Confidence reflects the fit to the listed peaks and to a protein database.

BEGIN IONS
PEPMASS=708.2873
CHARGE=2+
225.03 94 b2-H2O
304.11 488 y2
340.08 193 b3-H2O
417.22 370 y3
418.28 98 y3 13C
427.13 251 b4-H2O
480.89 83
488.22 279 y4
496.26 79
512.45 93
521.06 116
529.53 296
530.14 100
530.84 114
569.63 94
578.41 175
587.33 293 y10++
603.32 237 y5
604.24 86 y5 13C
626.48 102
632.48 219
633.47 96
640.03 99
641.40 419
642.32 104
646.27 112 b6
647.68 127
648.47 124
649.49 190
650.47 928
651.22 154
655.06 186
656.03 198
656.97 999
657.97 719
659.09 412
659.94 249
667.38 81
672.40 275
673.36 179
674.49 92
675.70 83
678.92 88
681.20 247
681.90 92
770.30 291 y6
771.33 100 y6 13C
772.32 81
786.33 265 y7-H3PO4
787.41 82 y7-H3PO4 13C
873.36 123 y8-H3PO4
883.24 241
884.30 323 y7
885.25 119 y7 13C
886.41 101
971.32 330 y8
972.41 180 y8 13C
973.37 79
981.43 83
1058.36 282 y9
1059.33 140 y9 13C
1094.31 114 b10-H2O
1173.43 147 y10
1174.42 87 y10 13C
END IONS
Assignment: ELDSSNS[+79.9663]DAIER [0.99]
Monoisotopic mass: 1414.5613 Da
Bond coverage: 9 of 11
Precursor neutral mass: 1414.560 Da
Order taken from the database: E1-L2, E11-R12

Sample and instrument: The sample comes from Arabidopsis thaliana. Enzyme: trypsin. MS used: LTQ Orbitrap Velos. Expect fragment mass errors of up to 0.5 m/z.